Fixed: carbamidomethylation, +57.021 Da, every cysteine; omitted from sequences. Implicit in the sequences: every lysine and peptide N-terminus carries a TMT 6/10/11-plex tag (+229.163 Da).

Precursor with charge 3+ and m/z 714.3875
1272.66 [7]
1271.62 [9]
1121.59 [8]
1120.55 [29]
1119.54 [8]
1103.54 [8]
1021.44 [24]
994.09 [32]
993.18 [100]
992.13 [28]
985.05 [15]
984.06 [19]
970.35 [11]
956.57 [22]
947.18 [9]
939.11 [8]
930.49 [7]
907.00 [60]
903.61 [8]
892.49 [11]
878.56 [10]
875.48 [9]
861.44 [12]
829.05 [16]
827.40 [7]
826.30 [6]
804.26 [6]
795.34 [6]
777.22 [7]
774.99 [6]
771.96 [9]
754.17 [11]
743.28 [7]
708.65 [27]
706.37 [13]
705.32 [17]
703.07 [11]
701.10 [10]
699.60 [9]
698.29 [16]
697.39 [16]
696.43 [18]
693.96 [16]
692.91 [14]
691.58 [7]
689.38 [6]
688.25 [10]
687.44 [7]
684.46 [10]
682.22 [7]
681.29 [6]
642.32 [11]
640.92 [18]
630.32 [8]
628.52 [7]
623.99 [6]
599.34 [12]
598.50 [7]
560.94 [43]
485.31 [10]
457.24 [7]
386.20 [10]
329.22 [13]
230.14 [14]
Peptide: VGVNDFCPMGFGVKR
Confidence: 0.99
Theoretical neutral mass: 2140.1327 Da; Error: +3.7 ppm; Share of listed intensity explained: 41%; Cleavages seen: 8 of 14; From protein: Biglycan (BGN, P21810); Position in protein: 315-329; Organism: Homo sapiens; Neutral mass: 2140.141 Da; Order not shown by the fragments: D5-F6, P8-M9, G10-K14
Fragment annotation:
1272.66 [7] <unassigned>
1271.62 [9] <unassigned>
1121.59 [8] <y8 isotope>
1120.55 [29] <y8>
1119.54 [8] <unassigned>
1103.54 [8] <y8-NH3>
1021.44 [24] <b7>
994.09 [32] <unassigned>
993.18 [100] <unassigned>
992.13 [28] <unassigned>
985.05 [15] <unassigned>
984.06 [19] <b14(2+)>
970.35 [11] <unassigned>
956.57 [22] <unassigned>
947.18 [9] <unassigned>
939.11 [8] <unassigned>
930.49 [7] <unassigned>
907.00 [60] <y14(2+)>
903.61 [8] <unassigned>
892.49 [11] <y6>
878.56 [10] <y13(2+)>
875.48 [9] <y6-NH3>
861.44 [12] <b6>
829.05 [16] <y12(2+)>
827.40 [7] <unassigned>
826.30 [6] <unassigned>
804.26 [6] <unassigned>
795.34 [6] <unassigned>
777.22 [7] <unassigned>
774.99 [6] <unassigned>
771.96 [9] <y11(2+)>
754.17 [11] <unassigned>
743.28 [7] <unassigned>
708.65 [27] <precursor-H2O(3+)>
706.37 [13] <unassigned>
705.32 [17] <unassigned>
703.07 [11] <unassigned>
701.10 [10] <unassigned>
699.60 [9] <unassigned>
698.29 [16] <unassigned>
697.39 [16] <unassigned>
696.43 [18] <b5-H2O>
693.96 [16] <unassigned>
692.91 [14] <unassigned>
691.58 [7] <unassigned>
689.38 [6] <unassigned>
688.25 [10] <unassigned>
687.44 [7] <unassigned>
684.46 [10] <unassigned>
682.22 [7] <unassigned>
681.29 [6] <unassigned>
642.32 [11] <unassigned>
640.92 [18] <y9(2+)>
630.32 [8] <unassigned>
628.52 [7] <unassigned>
623.99 [6] <unassigned>
599.34 [12] <b4>
598.50 [7] <unassigned>
560.94 [43] <y8(2+)>
485.31 [10] <b3>
457.24 [7] <a3>
386.20 [10] <b2>
329.22 [13] <b1>
230.14 [14] <unassigned>

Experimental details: The specimen is from Homo sapiens. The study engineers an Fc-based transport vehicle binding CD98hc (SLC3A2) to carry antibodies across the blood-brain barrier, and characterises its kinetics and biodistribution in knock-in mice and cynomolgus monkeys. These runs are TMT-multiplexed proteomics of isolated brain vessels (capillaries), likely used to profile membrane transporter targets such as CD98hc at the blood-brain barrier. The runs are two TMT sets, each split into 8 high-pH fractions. The protein sample was treated with trypsin for digestion. Setup: Orbitrap Fusion, CID. Expect fragment mass errors of up to 0.5 m/z.